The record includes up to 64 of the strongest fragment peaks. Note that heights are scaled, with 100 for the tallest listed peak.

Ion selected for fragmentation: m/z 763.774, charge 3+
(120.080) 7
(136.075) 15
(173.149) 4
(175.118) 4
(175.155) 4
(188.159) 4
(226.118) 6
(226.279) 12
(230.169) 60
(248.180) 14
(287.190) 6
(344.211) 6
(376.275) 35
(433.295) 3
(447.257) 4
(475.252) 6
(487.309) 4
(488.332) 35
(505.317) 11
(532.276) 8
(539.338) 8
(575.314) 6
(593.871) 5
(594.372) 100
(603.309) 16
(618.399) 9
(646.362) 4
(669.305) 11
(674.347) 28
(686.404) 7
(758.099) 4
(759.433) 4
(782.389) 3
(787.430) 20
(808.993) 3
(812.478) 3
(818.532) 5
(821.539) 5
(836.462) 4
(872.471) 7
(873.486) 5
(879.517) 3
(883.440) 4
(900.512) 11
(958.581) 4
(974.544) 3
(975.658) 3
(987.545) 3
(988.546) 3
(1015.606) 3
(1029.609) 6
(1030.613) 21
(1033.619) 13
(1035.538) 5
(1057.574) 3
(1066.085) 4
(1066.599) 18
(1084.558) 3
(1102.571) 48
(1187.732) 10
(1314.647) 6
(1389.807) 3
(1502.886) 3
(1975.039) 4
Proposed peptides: {"[TMT6plex]-GGMGAALLSDPDK[TMT6plex]IEK[TMT6plex]": 0.99}
Modified residues: a TMT 6/10/11-plex tag on the N-terminus, a TMT 6/10/11-plex tag on K13 and a TMT 6/10/11-plex tag on K16
Chemical formula: C92[13C]12H176N21[15N]3O30S
Calculated monoisotopic mass: 2288.3019 Da
Share of listed intensity explained: 68%
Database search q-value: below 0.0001
Organism: Homo sapiens
Measured neutral mass: 2288.300 Da
Residues the ladder does not order: P11-D12
Identified fragments: 230.17 tag ion | 287.19 b1 | 344.21 b2 | 376.28 y1 | 447.26 a3 | 475.25 b3 | 487.31 y2-H2O | 488.33 y4++ | 505.32 y2 | 532.28 b4 | 575.31 a5 | 594.37 y6++ | 603.31 b5 | 618.40 y3 | 674.35 b6 | 686.40 y8-H2O++ | 758.10 p-NH3+++ | 759.43 a7 | 787.43 b7 | 836.46 b13++ | 879.52 y12++ | 900.51 b8 | 975.66 y4 | 987.55 b9 | 988.55 b9 13C | 1084.56 b10-H2O | 1102.57 b10 | 1187.73 y6 | 1314.65 b12 | 1389.81 y8 | 1502.89 y9

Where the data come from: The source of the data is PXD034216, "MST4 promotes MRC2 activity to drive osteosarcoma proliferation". Species: Homo sapiens. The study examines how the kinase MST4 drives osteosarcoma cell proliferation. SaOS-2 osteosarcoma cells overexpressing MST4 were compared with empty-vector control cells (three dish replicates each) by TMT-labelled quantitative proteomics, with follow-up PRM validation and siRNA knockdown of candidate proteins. Sample conditions: strain: SaOS-2; material: osteosarcoma cells; tmt mix: MST4 overexpression and empty vector control, three replicates each. Digest: trypsin. Instrument = Orbitrap Fusion; fragmentation = HCD.